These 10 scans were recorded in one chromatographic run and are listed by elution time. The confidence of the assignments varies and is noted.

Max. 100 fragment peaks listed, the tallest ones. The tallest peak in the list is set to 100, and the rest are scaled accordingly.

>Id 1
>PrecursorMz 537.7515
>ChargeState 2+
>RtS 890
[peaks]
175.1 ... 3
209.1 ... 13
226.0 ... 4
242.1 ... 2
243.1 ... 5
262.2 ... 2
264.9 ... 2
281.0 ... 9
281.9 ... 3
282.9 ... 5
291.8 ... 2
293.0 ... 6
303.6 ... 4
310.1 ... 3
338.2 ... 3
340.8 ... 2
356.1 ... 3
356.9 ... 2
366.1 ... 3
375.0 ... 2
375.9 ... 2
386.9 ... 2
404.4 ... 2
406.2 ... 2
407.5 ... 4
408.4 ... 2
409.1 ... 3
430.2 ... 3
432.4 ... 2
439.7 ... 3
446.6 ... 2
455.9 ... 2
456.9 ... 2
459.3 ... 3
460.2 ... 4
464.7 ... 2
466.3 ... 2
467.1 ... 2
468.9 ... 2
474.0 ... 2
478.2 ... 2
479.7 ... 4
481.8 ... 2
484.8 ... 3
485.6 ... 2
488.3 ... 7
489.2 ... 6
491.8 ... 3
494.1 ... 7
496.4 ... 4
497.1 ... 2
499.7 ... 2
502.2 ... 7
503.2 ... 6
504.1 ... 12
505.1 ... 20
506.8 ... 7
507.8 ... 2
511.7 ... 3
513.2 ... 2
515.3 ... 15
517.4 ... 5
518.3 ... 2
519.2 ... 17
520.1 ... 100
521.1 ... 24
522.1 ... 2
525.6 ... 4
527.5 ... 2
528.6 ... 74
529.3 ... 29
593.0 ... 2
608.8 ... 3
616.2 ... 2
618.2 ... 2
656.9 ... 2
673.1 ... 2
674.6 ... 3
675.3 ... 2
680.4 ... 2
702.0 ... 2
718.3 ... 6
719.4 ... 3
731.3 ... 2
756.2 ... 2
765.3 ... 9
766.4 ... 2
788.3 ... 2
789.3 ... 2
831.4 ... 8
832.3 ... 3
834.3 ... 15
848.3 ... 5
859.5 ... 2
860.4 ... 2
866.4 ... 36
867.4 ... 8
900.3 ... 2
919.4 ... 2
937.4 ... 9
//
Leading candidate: HATFENAER
Reliability: 99%
Lower-ranked matches: none in contention
Calculated mass: 1073.4890 Da
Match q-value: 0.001
Marked peaks: 175.1 y1, 209.1 b2, 310.1 b3, 528.6 parent-H2O++, 765.3 y6, 766.4 y6 13C, 848.3 y7-H2O, 866.4 y7, 867.4 y7 13C, 900.3 b8, 937.4 y8

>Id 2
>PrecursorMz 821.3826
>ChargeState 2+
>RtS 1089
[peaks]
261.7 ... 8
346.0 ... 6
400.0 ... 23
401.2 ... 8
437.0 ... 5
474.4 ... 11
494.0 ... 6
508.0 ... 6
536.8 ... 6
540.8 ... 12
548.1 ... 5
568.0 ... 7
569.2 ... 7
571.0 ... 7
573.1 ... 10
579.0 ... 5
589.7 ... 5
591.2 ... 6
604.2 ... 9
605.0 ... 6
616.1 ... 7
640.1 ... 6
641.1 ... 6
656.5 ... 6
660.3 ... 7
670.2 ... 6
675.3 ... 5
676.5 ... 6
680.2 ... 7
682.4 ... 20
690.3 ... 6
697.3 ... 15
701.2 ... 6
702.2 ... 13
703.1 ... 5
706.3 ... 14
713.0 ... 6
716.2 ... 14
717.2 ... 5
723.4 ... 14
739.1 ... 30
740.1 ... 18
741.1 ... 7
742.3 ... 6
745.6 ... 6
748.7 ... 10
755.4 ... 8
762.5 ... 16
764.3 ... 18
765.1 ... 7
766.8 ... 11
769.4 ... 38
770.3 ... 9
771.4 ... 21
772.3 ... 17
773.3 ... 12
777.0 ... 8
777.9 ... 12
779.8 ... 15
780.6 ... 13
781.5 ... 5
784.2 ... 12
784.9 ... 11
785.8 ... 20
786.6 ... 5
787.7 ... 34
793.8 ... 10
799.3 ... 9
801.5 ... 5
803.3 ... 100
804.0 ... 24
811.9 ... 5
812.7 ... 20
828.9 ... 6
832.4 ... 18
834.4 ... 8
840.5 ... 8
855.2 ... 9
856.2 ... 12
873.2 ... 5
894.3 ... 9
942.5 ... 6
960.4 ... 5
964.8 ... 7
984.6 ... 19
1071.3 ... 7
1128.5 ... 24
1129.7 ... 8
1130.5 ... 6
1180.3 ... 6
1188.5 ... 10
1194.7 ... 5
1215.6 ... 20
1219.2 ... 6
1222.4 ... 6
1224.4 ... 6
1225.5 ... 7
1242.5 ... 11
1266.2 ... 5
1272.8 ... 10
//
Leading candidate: NPASGSGSGSASGGPAPAGR
Reliability: 99%
Lower-ranked matches: none in contention
Calculated mass: 1640.7503 Da
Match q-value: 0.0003
Marked peaks: 400.0 y4, 401.2 y4 13C, 682.4 y8, 697.3 b9-H2O, 764.3 y19++, 769.4 y9, 770.3 y9 13C, 784.2 b10-H2O, 812.7 parent-H2O++, 840.5 y10, 855.2 b11-H2O, 856.2 b11-NH3, 873.2 b11, 960.4 b12, 984.6 y12, 1128.5 y14, 1215.6 y15, 1224.4 b16-H2O, 1225.5 b16-NH3, 1242.5 b16, 1272.8 y16

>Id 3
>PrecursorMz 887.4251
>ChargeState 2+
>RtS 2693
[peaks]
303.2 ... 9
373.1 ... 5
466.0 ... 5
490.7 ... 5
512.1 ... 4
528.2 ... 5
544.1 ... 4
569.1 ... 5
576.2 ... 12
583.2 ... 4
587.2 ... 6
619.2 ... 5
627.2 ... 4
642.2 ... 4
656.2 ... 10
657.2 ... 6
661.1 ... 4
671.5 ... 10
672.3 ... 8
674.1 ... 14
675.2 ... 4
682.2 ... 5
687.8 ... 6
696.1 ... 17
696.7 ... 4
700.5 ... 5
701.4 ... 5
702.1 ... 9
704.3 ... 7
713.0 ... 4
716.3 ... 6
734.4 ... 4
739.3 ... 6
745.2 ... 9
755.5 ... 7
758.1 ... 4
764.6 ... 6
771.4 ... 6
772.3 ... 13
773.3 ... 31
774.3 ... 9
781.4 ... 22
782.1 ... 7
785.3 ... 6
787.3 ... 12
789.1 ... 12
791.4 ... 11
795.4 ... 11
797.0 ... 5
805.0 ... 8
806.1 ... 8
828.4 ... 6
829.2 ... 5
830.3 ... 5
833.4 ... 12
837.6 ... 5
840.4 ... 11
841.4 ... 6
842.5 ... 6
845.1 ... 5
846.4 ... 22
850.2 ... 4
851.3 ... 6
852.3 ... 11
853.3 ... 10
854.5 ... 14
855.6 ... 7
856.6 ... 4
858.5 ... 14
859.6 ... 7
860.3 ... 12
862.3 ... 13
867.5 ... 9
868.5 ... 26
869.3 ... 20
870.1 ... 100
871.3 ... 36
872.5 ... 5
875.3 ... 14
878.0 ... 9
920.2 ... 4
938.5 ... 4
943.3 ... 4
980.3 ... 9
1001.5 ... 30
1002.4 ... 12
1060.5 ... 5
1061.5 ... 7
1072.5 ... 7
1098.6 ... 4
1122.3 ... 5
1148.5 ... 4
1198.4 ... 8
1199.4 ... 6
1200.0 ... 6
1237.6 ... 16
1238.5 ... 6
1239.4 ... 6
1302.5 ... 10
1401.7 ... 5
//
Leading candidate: IVC(cam)VDDALPSQGSEQR
Reliability: 99%
Lower-ranked matches: none in contention
Calculated mass: 1772.8363 Da
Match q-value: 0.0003
Marked peaks: 303.2 y2, 373.1 b3, 576.2 y5, 587.2 b5, 704.3 y6, 745.2 a7, 773.3 b7, 774.3 b7 13C, 781.4 y14++, 791.4 y7, 868.5 b8-H2O, 1001.5 y9, 1002.4 y9 13C, 1072.5 y10, 1198.4 b11, 1199.4 b11 13C, 1237.6 b12-H2O, 1302.5 y12, 1401.7 y13

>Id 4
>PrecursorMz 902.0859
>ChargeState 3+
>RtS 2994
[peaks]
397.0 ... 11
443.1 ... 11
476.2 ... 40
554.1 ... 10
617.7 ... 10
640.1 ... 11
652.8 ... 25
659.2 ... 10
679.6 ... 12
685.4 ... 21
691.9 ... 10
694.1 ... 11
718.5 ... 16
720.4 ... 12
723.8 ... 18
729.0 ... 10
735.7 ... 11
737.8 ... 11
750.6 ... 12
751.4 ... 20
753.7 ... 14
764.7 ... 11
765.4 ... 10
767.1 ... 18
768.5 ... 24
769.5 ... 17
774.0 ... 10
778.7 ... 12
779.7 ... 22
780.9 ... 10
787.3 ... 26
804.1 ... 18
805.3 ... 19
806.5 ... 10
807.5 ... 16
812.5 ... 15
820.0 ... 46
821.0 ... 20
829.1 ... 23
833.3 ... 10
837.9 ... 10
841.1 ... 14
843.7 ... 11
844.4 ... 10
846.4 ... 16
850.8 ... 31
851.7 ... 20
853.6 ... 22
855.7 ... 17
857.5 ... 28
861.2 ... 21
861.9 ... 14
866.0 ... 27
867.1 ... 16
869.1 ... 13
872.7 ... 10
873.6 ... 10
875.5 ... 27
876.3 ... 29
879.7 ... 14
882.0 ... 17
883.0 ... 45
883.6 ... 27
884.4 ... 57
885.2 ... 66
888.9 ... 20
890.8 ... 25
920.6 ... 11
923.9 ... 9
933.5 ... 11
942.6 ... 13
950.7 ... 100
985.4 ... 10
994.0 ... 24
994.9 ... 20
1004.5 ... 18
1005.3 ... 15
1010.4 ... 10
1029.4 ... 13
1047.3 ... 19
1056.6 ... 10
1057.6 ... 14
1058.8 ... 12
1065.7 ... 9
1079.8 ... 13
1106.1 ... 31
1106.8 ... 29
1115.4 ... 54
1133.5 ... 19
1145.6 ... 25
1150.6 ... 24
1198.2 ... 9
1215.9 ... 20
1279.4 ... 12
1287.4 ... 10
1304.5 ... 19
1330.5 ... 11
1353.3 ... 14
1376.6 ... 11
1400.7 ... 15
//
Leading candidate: LLESSTSSPGADIAAGNEQDDAVAEEK
Reliability: 90%
Lower-ranked matches: none in contention
Calculated mass: 2703.2359 Da
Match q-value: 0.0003
Marked peaks: 476.2 y4, 723.8 y14++, 805.3 b8, 806.5 b8 13C, 837.9 y16++, 850.8 b18++, 876.3 y8, 884.4 b9-H2O, 950.7 y19++, 994.0 y20++, 1004.5 y9, 1065.7 b22++, 1106.1 b23-H2O++, 1115.4 b23++, 1133.5 y10, 1145.6 b12, 1150.6 b24++, 1304.5 y12, 1400.7 b15

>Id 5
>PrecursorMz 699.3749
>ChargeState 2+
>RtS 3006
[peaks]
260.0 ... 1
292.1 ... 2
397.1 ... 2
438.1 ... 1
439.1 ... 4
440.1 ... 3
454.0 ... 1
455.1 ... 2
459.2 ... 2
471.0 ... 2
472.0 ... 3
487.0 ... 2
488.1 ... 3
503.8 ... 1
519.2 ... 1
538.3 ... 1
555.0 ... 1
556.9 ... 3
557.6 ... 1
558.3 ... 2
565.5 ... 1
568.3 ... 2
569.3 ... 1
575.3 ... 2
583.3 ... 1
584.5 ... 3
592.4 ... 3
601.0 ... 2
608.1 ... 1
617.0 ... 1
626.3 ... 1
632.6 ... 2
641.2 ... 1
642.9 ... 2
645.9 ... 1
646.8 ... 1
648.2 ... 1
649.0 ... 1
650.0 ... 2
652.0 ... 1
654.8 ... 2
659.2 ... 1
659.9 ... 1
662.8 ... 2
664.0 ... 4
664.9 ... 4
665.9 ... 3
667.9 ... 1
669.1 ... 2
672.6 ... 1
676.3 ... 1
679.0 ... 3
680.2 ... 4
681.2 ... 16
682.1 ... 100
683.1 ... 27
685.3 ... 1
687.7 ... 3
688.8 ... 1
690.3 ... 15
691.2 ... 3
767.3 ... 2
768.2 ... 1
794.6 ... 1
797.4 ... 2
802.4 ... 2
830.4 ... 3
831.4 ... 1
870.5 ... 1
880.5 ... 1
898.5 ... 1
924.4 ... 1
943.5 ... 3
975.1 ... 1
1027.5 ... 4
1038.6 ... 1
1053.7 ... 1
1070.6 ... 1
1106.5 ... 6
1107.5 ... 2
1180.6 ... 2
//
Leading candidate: YQYLSNAVLQAK
Reliability: 90%
Lower-ranked matches: none in contention
Calculated mass: 1396.7351 Da
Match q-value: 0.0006
Marked peaks: 292.1 b2, 455.1 b3, 690.3 parent-H2O++, 830.4 y8, 831.4 y8 13C, 943.5 y9, 1106.5 y10, 1107.5 y10 13C, 1180.6 b10

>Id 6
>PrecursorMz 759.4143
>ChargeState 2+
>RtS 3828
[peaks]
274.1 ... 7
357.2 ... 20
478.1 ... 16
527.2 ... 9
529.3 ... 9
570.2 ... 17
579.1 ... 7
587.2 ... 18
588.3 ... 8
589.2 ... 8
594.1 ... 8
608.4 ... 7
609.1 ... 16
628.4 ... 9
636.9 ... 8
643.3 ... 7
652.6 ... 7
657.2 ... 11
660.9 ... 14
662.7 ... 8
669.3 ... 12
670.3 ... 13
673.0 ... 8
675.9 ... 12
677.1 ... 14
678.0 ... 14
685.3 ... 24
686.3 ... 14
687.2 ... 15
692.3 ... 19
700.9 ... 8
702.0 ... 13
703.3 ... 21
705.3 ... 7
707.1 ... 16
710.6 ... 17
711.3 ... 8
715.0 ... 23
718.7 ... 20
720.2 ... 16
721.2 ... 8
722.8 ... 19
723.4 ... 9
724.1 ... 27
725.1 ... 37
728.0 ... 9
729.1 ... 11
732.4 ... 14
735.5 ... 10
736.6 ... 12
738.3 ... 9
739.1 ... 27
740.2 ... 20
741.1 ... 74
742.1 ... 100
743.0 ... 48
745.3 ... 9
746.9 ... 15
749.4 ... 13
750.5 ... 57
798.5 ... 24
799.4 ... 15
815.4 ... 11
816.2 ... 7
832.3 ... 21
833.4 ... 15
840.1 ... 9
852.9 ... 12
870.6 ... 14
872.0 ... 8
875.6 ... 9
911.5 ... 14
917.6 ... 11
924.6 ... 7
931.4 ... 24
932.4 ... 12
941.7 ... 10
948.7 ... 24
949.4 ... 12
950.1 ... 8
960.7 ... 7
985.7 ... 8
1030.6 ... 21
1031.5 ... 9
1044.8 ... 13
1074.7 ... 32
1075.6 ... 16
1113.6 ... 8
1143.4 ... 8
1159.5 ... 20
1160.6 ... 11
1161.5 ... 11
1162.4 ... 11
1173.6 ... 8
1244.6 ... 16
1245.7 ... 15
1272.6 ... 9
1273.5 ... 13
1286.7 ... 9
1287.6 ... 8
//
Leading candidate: ESGAVYLIDNPIVK
Reliability: 99%
Lower-ranked matches: none in contention
Calculated mass: 1516.8137 Da
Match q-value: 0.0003
Marked peaks: 274.1 b3, 570.2 y5, 685.3 y6, 720.2 b7, 721.2 b7 13C, 750.5 parent-H2O++, 798.5 y7, 799.4 y7 13C, 815.4 b8-H2O, 911.5 y8, 1074.7 y9, 1075.6 y9 13C, 1159.5 b11, 1160.6 b11 13C, 1173.6 y10, 1244.6 y11, 1245.7 y11 13C, 1272.6 b12

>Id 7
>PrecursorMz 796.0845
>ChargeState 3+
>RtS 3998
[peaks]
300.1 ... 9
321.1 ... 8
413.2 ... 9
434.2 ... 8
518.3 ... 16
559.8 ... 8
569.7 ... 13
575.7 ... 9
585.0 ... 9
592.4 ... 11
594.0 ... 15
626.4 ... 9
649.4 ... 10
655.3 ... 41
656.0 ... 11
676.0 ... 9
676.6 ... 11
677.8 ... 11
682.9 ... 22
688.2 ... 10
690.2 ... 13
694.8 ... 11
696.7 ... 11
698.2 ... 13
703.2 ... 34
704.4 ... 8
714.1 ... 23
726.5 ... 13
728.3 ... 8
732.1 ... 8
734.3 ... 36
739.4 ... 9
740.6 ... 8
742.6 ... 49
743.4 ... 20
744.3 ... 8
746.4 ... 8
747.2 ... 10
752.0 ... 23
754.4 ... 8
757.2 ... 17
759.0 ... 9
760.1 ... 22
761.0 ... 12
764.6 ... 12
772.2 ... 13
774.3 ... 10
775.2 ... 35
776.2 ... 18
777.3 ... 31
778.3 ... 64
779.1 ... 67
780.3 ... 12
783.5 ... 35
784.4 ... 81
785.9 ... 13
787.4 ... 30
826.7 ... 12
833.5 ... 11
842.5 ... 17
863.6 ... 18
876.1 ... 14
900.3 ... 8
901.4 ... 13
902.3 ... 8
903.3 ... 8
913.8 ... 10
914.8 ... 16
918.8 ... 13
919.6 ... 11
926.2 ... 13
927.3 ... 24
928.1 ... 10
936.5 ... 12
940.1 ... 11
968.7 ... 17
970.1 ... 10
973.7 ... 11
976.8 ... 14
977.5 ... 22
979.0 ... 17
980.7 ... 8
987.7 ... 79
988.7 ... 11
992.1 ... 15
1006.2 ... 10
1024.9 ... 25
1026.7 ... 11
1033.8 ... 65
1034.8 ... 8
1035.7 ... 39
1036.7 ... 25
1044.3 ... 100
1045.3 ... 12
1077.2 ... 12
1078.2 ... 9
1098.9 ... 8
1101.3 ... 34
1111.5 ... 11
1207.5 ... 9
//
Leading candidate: DAIIFTHPPAGSFNNTGLVISSK
Reliability: 99%
Lower-ranked matches: none in contention
Calculated mass: 2385.2329 Da
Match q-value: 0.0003
Marked peaks: 300.1 b3, 321.1 y3, 413.2 b4, 434.2 y4, 677.8 b13++, 698.2 y14++, 703.2 y7, 704.4 y7 13C, 734.3 y21+++, 746.4 y15++, 842.5 b16++, 863.6 y17++, 987.7 y19++, 1033.8 b20++, 1044.3 y20++, 1077.2 b21++, 1207.5 b12

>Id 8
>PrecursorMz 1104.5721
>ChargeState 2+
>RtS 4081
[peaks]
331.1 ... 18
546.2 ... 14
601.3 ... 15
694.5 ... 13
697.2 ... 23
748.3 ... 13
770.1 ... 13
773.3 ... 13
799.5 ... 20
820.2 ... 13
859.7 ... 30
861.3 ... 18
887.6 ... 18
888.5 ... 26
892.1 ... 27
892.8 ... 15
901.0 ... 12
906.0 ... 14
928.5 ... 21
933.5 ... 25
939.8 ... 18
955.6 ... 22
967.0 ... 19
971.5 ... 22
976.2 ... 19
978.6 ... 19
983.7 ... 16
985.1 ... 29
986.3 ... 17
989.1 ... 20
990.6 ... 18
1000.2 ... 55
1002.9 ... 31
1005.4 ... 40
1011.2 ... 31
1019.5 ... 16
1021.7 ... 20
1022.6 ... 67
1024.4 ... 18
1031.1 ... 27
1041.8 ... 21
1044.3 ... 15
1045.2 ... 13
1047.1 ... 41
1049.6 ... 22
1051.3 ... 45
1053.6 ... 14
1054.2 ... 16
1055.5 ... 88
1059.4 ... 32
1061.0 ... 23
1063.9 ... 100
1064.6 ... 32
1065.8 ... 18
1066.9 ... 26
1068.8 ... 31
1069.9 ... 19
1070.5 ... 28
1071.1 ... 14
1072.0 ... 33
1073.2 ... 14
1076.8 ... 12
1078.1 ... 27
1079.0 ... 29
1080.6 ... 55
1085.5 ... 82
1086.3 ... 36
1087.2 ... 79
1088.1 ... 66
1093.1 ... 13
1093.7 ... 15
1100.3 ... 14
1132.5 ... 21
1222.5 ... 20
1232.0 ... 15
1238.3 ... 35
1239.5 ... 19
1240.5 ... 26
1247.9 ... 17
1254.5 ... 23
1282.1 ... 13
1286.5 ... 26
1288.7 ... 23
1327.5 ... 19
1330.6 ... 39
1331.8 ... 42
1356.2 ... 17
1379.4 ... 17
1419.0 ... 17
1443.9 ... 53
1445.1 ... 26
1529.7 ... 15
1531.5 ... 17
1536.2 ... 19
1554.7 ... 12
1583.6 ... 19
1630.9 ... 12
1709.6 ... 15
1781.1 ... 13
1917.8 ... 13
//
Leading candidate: FENTSDALSAATLLIDSKPSK
Reliability: 90%
Lower-ranked matches: none in contention
Calculated mass: 2207.1321 Da
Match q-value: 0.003
Marked peaks: 331.1 y3, 546.2 y5, 748.3 b7-NH3, 861.3 b8-NH3, 887.6 y8, 1031.1 y20++, 1330.6 y13, 1443.9 y14, 1445.1 y14 13C, 1529.7 b15-H2O

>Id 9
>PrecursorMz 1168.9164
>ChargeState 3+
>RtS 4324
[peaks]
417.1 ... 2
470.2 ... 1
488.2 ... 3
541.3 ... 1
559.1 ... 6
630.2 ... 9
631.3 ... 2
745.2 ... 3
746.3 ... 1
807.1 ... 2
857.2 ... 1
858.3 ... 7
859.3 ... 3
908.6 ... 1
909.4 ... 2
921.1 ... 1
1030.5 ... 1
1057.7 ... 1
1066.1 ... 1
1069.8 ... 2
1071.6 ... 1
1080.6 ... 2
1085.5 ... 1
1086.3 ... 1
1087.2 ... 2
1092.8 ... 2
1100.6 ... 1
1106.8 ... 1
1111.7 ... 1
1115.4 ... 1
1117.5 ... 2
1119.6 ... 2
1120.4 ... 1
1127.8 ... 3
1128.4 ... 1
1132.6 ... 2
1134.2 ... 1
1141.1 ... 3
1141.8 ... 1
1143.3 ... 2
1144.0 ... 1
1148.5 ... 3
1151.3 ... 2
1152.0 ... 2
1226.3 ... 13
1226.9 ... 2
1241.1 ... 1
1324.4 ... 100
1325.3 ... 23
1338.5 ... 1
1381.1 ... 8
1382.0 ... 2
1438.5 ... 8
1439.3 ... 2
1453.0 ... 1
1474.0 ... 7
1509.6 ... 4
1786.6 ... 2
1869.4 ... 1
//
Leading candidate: (ac)-STDAAAADIPVPQVEATADPVAETTAAAAAGDAKPAK
Reliability: 60%
Lower-ranked matches: none in contention
Marked peaks: 417.1 b4, 488.2 b5, 559.1 b6, 630.2 b7, 631.3 b7 13C, 745.2 b8, 746.3 b8 13C, 858.3 b9, 859.3 b9 13C, 1226.3 y26++, 1324.4 y28++, 1381.1 y29++, 1438.5 y30++ or b31++, 1474.0 y31++, 1509.6 y32++

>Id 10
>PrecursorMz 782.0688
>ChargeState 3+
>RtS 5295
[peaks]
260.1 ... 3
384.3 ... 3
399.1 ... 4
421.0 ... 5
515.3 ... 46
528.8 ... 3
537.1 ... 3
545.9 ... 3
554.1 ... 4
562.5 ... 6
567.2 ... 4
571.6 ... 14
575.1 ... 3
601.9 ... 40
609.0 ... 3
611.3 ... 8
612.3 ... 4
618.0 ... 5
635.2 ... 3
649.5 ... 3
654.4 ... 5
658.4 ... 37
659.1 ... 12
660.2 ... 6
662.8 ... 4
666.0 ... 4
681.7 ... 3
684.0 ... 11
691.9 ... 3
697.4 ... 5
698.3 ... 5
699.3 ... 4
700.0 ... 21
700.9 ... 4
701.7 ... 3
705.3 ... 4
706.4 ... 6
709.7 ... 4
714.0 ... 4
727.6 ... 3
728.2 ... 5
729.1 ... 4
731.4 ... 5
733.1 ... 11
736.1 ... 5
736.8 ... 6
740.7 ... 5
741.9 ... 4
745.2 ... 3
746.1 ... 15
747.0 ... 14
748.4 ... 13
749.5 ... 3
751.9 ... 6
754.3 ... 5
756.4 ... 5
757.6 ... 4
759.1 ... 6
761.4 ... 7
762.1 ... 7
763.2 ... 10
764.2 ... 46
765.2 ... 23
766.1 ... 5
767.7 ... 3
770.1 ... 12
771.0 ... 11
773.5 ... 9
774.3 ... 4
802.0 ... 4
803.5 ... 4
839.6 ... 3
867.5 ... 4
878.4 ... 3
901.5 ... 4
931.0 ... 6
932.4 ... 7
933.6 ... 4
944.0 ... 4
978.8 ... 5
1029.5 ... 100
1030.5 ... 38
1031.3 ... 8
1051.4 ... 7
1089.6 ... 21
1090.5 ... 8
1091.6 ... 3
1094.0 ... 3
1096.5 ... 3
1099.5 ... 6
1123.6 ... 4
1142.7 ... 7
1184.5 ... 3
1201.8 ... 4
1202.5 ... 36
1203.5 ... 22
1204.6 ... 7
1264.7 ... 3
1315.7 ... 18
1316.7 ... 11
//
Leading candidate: VNAVNLDFSEILPEDVEAELK
Reliability: 99%
Lower-ranked matches: none in contention
Calculated mass: 2343.1846 Da
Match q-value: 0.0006
Marked peaks: 260.1 y2, 384.3 b4, 515.3 y9++, 571.6 y10++, 601.9 b11++, 611.3 b6, 612.3 b6 13C, 658.4 b12++, 684.0 y12-H2O++, 803.5 y7, 867.5 y15++, 1029.5 y9, 1089.6 b10, 1090.5 b10 13C, 1142.7 y10, 1202.5 b11, 1203.5 b11 13C, 1315.7 b12, 1316.7 b12 13C

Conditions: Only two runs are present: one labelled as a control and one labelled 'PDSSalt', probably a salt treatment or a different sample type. The proteins were cleaved with trypsin. Frag. method: CID. Fragment masses are of low resolution, good to about 0.5 m/z.